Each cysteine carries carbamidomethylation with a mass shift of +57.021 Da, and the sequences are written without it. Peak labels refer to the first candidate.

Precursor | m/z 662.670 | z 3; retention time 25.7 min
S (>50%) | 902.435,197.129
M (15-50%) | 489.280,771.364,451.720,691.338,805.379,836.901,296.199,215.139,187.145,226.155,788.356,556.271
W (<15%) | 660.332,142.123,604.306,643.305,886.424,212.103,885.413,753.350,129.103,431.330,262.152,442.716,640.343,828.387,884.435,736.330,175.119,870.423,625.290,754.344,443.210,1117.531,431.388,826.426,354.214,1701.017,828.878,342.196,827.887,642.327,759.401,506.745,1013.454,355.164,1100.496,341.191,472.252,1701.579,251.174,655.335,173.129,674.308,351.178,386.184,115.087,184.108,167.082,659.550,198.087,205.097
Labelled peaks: y1 (175.119); internal-PN-28 (184.108); a2 (187.145); b2-18 (197.129); internal-PN (212.103); b2 (215.139); internal-PK (226.155); y2 (262.152); b3-18 (296.199); internal-PKQ (354.214); y8-18^2 (442.716); y8-17^2 (443.210); y8^2 (451.720); y4-17 (472.252); y4 (489.280); y9-18^2 (506.745); internal-PKQSD (556.271); y5 (604.306); internal-PKQSDS (643.305); y6-17 (674.308); y6 (691.338); y7 (805.379); y15-18^2 (827.887); y15-17^2 (828.387); y15^2 (836.901); y8-17 (885.413); y8-17 13C (886.424); y8 (902.435); y10-17 (1100.496); y10 (1117.531)
Best hit: ITVPKQSDSQPNSDNLSR
Confidence: near certain, 99%
Alternatives: none close
Modified residues: none; Chemical formula: C81H136N26O32; Calculated mass: 1984.9814 Da; Backbone bonds with an ion: 10 of 17; Protein: Pleckstrin homology domain-containing family A member 1 (PLEKHA1, Q9HB21); Measured neutral mass: 1984.988 Da

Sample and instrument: The sample derives from Homo sapiens. Protein cleavage by trypsin. Fragmentation by HCD.